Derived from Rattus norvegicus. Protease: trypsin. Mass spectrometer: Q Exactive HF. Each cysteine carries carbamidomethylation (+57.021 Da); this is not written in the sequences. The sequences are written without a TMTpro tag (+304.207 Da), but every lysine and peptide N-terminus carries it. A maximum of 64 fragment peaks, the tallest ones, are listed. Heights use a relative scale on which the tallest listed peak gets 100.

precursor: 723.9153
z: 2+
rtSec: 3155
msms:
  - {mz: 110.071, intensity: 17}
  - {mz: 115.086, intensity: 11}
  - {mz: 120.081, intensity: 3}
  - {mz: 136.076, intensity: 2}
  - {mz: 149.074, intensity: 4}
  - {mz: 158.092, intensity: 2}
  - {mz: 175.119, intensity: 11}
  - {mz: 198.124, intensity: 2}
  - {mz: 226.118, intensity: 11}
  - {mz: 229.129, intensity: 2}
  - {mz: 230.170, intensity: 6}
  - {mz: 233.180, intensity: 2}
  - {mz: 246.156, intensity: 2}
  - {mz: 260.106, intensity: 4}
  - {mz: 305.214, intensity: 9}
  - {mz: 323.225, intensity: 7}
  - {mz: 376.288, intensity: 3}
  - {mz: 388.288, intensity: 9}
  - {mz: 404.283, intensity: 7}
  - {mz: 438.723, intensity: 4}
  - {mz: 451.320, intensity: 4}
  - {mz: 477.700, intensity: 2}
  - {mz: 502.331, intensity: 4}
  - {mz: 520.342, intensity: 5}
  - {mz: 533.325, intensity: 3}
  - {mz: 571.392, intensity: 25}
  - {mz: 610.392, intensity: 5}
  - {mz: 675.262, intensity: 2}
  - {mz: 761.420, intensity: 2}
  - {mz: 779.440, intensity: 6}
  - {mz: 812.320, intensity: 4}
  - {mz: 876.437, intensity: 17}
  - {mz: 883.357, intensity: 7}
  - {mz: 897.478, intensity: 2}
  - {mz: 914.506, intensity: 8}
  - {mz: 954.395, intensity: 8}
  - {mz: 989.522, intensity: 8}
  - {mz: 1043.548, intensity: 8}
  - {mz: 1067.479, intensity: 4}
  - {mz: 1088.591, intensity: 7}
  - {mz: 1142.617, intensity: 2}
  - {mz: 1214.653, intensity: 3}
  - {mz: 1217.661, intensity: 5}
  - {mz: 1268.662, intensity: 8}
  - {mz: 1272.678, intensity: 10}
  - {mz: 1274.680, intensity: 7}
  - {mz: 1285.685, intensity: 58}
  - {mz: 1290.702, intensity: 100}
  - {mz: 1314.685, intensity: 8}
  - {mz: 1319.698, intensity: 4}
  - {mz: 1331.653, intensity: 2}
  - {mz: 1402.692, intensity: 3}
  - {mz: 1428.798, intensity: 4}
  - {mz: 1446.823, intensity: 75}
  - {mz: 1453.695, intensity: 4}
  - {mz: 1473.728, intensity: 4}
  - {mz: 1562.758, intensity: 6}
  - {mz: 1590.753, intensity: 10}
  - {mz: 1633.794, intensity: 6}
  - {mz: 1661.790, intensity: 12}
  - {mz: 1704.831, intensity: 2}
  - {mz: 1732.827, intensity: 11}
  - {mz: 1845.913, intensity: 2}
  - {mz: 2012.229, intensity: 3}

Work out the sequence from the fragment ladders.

The precursor at m/z 723.9153 with charge 2+ has a neutral mass of 1445.816 Da.

The y series goes from the C-terminus, and its starting value is water plus a proton (19.018):
y1 175.119: +156.101 = R
y2 246.156: +71.037 = A
y ion 571.392: +325.236 = a gap (residues unknown)
y ion 914.506: +343.114 = a gap (residues unknown)
y ion 1043.548: +129.042 = E
The gap from the last y ion to the whole peptide (MH+) is 403.28, which corresponds to V with the terminal +304.21

Start at 1.007 (a proton) and follow the b series from the N-terminus:
b1 404.283: +403.276 = V with the terminal +304.21
b2 533.325: +129.042 = E
b ion 876.437: +343.112 = a gap (residues unknown)
b ion 989.522: +113.085 = L/I
b ion 1088.591: +99.069 = V
From: last b ion; to: whole peptide (MH+ - H2O); difference: 340.22 = a gap (residues unknown)

From b 1088.591, y 246.156 and the neutral mass: 113.08 = L/I

That gives VE[343.112 Da]LVLAR; these steps do not settle the rest. L = Leu or Ile.

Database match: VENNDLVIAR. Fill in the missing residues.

343.112 Da is NND, whose residues add up to 343.113.
Peptide mass: 1445.816 Da (calculated).

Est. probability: 99%
Ions assigned:
* 1446.823 = prec
* 571.392 = y5
* 876.437 = b5
* 175.119 = y1
* 305.214 = cleaved tag
* 989.522 = b6
* 914.506 = y8
* 1043.548 = y9
* 1088.591 = b7
* 404.283 = b1
* 376.288 = a1
* 533.325 = b2
* 246.156 = y2
* 229.129 = y2-NH3
* 158.092 = y1-NH3
* 897.478 = y8-NH3